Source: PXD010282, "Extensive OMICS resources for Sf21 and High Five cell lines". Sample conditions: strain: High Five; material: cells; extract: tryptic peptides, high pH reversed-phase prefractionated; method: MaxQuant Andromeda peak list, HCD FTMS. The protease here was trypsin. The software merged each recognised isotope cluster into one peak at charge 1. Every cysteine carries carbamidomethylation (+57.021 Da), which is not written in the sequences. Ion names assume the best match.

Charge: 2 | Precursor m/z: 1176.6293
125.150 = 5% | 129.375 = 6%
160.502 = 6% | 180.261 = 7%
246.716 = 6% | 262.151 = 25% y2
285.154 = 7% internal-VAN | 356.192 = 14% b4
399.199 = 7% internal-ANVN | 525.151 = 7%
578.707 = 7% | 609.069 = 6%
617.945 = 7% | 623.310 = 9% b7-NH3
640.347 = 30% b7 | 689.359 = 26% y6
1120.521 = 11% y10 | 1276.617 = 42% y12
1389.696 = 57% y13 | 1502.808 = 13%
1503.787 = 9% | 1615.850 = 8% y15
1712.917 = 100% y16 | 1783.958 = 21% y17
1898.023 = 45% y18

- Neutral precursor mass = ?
  Computed: 2351.244 Da. Method: (m/z − 1.00728) × 2.

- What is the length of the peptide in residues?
  It has 23 residues.

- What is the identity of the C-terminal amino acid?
  Arginine (R).

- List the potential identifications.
  AVANVNAPLILVGTQSDLAQDSR 99%